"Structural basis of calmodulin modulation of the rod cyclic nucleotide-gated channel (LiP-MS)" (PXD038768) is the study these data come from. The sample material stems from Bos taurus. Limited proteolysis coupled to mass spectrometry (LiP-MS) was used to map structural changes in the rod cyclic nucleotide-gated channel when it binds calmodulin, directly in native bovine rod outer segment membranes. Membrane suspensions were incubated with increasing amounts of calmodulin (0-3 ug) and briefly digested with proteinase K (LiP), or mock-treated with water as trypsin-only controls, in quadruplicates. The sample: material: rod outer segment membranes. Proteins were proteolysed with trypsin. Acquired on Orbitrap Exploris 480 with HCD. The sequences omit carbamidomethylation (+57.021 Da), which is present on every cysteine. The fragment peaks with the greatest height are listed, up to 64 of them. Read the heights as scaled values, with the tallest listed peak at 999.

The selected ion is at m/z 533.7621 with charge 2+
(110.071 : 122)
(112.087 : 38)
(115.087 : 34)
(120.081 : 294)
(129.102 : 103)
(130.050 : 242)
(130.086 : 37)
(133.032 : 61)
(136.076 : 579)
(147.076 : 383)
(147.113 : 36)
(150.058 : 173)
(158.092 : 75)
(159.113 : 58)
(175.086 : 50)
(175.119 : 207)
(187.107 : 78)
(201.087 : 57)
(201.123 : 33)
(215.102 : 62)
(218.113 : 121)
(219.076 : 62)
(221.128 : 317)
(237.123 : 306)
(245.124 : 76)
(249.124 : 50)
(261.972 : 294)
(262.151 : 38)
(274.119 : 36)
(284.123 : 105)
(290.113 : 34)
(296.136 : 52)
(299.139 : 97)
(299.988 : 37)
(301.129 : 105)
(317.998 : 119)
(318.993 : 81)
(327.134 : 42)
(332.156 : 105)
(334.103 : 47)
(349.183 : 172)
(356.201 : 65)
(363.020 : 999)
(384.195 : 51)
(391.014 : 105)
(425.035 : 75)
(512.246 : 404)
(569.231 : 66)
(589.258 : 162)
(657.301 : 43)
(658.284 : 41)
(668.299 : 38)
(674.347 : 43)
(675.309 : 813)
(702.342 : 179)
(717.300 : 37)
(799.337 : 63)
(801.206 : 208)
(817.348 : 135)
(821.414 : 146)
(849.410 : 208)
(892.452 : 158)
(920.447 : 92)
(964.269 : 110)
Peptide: SSREEIFAQ, secure, 99%
PTMs: none; Formula: C45H71N13O17; Calculated monoisotopic mass: 1065.5091 Da; Cleavages seen: 5 of 8; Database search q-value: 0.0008; Source protein: Myosin heavy chain 14 (MYH14, A0AAA9S4Q7); Protein positions: 1778-1786
Ion assignments:
(110.071 : 122) = ?
(112.087 : 38) = immonium R-17
(115.087 : 34) = ?
(120.081 : 294) = immonium F
(129.102 : 103) = ?
(130.050 : 242) = y1-17
(130.086 : 37) = ?
(133.032 : 61) = ?
(136.076 : 579) = ?
(147.076 : 383) = y1
(147.113 : 36) = ?
(150.058 : 173) = ?
(158.092 : 75) = ?
(159.113 : 58) = ?
(175.086 : 50) = ?
(175.119 : 207) = ?
(187.107 : 78) = ?
(201.087 : 57) = y2-17
(201.123 : 33) = ?
(215.102 : 62) = ?
(218.113 : 121) = y2
(219.076 : 62) = ?
(221.128 : 317) = ?
(237.123 : 306) = ?
(245.124 : 76) = ?
(249.124 : 50) = ?
(261.972 : 294) = ?
(262.151 : 38) = ?
(274.119 : 36) = ?
(284.123 : 105) = ?
(290.113 : 34) = ?
(296.136 : 52) = ?
(299.139 : 97) = ?
(299.988 : 37) = ?
(301.129 : 105) = ?
(317.998 : 119) = ?
(318.993 : 81) = ?
(327.134 : 42) = ?
(332.156 : 105) = ?
(334.103 : 47) = ?
(349.183 : 172) = ?
(356.201 : 65) = ?
(363.020 : 999) = ?
(384.195 : 51) = ?
(391.014 : 105) = ?
(425.035 : 75) = ?
(512.246 : 404) = ?
(569.231 : 66) = ?
(589.258 : 162) = b5
(657.301 : 43) = ?
(658.284 : 41) = ?
(668.299 : 38) = ?
(674.347 : 43) = a6
(675.309 : 813) = ?
(702.342 : 179) = b6
(717.300 : 37) = ?
(799.337 : 63) = ?
(801.206 : 208) = ?
(817.348 : 135) = ?
(821.414 : 146) = a7
(849.410 : 208) = b7
(892.452 : 158) = y7
(920.447 : 92) = b8
(964.269 : 110) = ?